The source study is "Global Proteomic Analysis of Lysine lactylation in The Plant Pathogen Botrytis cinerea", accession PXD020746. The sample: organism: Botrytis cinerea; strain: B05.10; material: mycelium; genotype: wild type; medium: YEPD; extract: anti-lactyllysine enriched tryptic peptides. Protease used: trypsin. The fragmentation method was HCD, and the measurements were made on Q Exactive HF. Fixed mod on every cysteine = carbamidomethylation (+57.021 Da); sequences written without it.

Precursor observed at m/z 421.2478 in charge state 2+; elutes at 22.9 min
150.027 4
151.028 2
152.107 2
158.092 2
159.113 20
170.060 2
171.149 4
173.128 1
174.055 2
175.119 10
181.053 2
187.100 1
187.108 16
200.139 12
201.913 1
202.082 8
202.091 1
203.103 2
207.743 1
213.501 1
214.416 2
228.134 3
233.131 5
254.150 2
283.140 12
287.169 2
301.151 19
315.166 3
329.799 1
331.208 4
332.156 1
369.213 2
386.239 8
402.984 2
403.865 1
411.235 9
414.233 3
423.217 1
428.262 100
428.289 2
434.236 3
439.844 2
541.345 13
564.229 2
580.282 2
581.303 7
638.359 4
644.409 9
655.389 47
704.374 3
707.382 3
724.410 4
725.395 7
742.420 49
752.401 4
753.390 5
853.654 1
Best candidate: VSNLPGVR 99%
PTMs: none; Molecular formula: C36H64N12O11; Theoretical neutral mass: 840.4818 Da; Precursor mass error: -0.8 ppm; Matched intensity: 80%; Backbone bonds with an ion: 6 of 7; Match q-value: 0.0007; Measured neutral mass: 840.481 Da
Assigned peaks:
150.027 4 unassigned
151.028 2 unassigned
152.107 2 unassigned
158.092 2 y1-NH3
159.113 20 a2
170.060 2 unassigned
171.149 4 unassigned
173.128 1 unassigned
174.055 2 unassigned
175.119 10 y1
181.053 2 unassigned
187.100 1 unassigned
187.108 16 b2
200.139 12 int. NL-CO
201.913 1 unassigned
202.082 8 int. SN
202.091 1 unassigned
203.103 2 unassigned
207.743 1 unassigned
213.501 1 unassigned
214.416 2 unassigned
228.134 3 int. NL
233.131 5 unassigned
254.150 2 int. PGV
283.140 12 b3-H2O
287.169 2 unassigned
301.151 19 b3
315.166 3 int. SNL
329.799 1 unassigned
331.208 4 y3
332.156 1 unassigned
369.213 2 unassigned
386.239 8 a4
402.984 2 unassigned
403.865 1 unassigned
411.235 9 y4-NH3
414.233 3 b4
423.217 1 unassigned
428.262 100 y4
428.289 2 unassigned
434.236 3 unassigned
439.844 2 unassigned
541.345 13 y5
564.229 2 unassigned
580.282 2 unassigned
581.303 7 unassigned
638.359 4 y6-NH3
644.409 9 unassigned
655.389 47 y6
704.374 3 unassigned
707.382 3 unassigned
724.410 4 y7-H2O
725.395 7 y7-NH3
742.420 49 y7
752.401 4 unassigned
753.390 5 unassigned
853.654 1 unassigned